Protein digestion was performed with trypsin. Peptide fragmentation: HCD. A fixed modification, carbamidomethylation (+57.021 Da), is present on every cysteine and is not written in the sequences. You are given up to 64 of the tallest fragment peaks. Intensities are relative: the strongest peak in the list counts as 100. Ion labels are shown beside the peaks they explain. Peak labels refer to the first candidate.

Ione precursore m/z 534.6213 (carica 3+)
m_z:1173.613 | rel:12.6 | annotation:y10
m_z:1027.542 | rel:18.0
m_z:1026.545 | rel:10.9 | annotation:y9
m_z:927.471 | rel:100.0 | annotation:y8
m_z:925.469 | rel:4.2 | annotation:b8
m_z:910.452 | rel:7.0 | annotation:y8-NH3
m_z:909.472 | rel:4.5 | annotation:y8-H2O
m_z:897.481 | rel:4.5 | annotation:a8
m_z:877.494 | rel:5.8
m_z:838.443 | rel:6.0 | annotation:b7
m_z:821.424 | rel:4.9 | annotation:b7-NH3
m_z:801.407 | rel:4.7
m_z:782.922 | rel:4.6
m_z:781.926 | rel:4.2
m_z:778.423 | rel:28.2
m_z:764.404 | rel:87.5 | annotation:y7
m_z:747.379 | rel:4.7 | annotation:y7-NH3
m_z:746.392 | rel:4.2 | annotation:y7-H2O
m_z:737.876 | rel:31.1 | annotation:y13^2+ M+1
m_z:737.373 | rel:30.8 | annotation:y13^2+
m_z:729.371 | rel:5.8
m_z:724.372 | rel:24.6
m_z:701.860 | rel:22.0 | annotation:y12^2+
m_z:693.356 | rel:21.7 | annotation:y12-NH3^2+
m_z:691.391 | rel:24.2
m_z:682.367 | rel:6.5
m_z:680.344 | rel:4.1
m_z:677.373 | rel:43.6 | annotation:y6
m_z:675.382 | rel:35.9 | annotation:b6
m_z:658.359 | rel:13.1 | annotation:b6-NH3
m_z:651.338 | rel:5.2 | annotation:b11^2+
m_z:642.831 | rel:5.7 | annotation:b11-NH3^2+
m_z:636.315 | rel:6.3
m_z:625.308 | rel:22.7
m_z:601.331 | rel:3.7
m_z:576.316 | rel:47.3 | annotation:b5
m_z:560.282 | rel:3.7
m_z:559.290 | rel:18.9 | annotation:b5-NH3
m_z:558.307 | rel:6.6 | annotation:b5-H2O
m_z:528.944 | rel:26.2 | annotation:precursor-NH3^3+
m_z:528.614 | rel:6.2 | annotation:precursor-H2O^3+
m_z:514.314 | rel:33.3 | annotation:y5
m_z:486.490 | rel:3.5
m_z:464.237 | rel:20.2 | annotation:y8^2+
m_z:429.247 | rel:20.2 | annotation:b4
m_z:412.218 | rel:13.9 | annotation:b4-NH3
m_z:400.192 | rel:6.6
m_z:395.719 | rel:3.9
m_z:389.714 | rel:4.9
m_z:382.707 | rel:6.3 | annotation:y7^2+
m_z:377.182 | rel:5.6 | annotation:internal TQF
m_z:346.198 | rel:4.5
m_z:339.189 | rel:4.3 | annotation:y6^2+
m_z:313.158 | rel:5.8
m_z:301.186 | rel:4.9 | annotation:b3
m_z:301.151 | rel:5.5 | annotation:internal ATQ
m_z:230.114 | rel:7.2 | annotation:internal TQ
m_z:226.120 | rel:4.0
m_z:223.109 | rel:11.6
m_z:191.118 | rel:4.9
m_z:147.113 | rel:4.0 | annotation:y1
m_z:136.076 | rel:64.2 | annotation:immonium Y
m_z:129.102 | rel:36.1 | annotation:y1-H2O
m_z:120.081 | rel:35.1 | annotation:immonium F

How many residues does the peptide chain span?
Residues: 14.

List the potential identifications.
KATQFVYSYGRGPK
Confidence in the match: 0.99

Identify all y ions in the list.
y1, y5, y6, y7, y8, y9, y10, y12 and y13.

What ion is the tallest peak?
m/z 927.471 represents y8, namely the last 8 residues (YSYGRGPK), charge 1+.